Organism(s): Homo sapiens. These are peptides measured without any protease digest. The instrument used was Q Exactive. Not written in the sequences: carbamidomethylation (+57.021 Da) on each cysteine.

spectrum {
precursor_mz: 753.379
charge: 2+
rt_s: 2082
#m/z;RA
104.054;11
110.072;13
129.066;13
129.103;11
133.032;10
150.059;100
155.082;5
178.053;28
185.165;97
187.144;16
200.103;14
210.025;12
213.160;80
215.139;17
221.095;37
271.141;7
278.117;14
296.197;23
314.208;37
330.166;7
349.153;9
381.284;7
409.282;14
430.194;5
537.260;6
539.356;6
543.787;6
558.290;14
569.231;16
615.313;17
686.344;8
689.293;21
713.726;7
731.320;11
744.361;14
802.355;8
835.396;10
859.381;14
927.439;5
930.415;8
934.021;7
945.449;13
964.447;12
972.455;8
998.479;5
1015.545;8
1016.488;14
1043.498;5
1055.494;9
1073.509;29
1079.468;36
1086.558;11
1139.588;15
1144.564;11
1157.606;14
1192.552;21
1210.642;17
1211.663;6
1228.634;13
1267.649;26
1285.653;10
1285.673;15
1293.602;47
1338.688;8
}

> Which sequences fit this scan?
#1 VLTIDEKGTEAAGAM, 0.99

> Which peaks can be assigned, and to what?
{"150.059": "y1", "221.095": "y2", "278.117": "y3", "349.153": "y4", "835.396": "y9", "964.447": "y10", "1079.468": "y11", "1192.552": "y12", "1293.602": "y13", "213.160": "b2", "314.208": "b3", "1086.558": "b10", "543.787": "b10++", "1157.606": "b11", "1228.634": "b12", "1285.673": "b13", "689.293": "y8-H2O", "296.197": "b3-H2O", "409.282": "b4-H2O", "1139.588": "b11-H2O", "1210.642": "b12-H2O", "1267.649": "b13-H2O", "1338.688": "b14-H2O", "185.165": "a2", "129.066": "internal-AG", "187.144": "internal-LT-CO", "200.103": "internal-AAG", "215.139": "internal-LT", "271.141": "internal-AAGA", "330.166": "internal-TID", "430.194": "internal-DEKG", "104.054": "imm. M"}